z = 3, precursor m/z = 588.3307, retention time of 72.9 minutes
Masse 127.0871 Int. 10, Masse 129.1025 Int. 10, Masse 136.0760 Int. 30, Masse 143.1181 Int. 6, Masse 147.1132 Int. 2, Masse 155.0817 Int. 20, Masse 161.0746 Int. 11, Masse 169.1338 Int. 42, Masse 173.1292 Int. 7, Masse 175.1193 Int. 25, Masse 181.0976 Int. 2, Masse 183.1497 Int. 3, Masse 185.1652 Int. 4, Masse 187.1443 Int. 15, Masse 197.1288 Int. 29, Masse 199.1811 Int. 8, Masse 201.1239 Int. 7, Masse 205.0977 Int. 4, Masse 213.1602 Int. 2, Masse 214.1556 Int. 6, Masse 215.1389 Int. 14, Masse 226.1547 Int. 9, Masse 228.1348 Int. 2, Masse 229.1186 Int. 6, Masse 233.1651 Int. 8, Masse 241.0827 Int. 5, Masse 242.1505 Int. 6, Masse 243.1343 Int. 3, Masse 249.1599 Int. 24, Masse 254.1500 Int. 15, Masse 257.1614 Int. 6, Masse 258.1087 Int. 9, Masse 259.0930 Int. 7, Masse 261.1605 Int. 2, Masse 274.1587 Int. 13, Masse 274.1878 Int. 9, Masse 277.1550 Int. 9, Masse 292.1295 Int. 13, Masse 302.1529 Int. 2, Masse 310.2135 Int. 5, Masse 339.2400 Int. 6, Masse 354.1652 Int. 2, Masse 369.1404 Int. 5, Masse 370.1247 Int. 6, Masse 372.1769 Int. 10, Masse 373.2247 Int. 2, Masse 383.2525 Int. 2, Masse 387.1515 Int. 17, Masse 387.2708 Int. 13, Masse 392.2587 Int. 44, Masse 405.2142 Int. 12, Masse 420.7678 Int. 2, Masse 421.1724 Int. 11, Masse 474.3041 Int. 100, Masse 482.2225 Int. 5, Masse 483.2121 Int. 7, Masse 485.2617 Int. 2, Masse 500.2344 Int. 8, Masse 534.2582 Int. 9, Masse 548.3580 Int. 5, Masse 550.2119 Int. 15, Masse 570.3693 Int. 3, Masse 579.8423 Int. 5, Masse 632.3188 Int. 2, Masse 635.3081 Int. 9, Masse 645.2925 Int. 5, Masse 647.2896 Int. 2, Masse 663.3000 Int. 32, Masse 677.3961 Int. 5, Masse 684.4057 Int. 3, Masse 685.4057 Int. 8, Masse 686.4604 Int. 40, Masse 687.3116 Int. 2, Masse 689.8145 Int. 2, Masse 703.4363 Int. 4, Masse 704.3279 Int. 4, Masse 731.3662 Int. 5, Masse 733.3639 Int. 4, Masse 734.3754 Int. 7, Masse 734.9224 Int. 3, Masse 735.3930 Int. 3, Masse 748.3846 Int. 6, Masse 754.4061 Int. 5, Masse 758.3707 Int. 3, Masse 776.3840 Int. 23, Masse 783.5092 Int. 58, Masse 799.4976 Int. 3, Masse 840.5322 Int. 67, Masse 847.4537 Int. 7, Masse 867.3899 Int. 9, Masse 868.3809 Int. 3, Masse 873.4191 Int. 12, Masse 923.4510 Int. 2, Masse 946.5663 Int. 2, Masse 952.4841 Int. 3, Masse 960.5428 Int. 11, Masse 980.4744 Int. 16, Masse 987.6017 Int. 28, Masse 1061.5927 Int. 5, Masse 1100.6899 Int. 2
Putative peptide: IYQEEIFGPVLSIVR
Match confidence: confident, 99%
Competing matches: none found
Mods: none; Calculated mass: 1761.9665 Da; Error: +2.1 ppm; Backbone bonds with an ion: 12 of 14; From protein: methylmalonate-semialdehyde dehydrogenase (CoA acylating) (mmsA, A0A6L9JF16); Location: 381-395; Precursor neutral mass: 1761.970 Da; Order not shown by the fragments: I1-Y2, V10-L11
Peak annotations: 127.0871 = internal GP-CO | 136.0760 = immonium Y | 155.0817 = internal GP | 169.1338 = internal PV-CO | 173.1292 = internal LS-CO | 175.1193 = y_1 | 185.1652 = internal VL-CO | 197.1288 = internal PV | 201.1239 = internal LS | 205.0977 = internal FG | 213.1602 = internal VL | 215.1389 = internal EI-CO | 233.1651 = internal IF-CO | 241.0827 = internal EE-H2O | 243.1343 = internal EI | 249.1599 = a_2 | 254.1500 = internal GPV | 257.1614 = y_2-NH3 | 258.1087 = internal QE | 259.0930 = internal EE | 261.1605 = internal IF | 274.1878 = y_2 | 277.1550 = b_2 | 292.1295 = internal YQ | 302.1529 = internal FGP | 310.2135 = internal PVL | 354.1652 = internal EEI-H2O | 369.1404 = internal QEE-H2O | 372.1769 = internal EEI | 383.2525 = y_7-H2O 2+ | 387.1515 = internal QEE | 387.2708 = y_3 | 392.2587 = y_7 2+ | 405.2142 = b_3 | 420.7678 = y_8 2+ | 421.1724 = internal YQE | 474.3041 = y_4 | 500.2344 = internal QEEI | 534.2582 = b_4 | 550.2119 = internal YQEE | 635.3081 = a_5 | 645.2925 = b_5-H2O | 663.3000 = b_5 | 686.4604 = y_6 | 748.3846 = a_6 | 758.3707 = b_6-H2O | 776.3840 = b_6 | 783.5092 = y_7 | 840.5322 = y_8 | 923.4510 = b_7 | 952.4841 = a_8 | 980.4744 = b_8 | 987.6017 = y_9 | 1100.6899 = y_10

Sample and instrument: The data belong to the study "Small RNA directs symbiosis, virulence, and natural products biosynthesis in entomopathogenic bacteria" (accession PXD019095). The sample was sourced from Photorhabdus laumondii. Proteolytic enzyme: trypsin. Analysis was carried out on Q Exactive.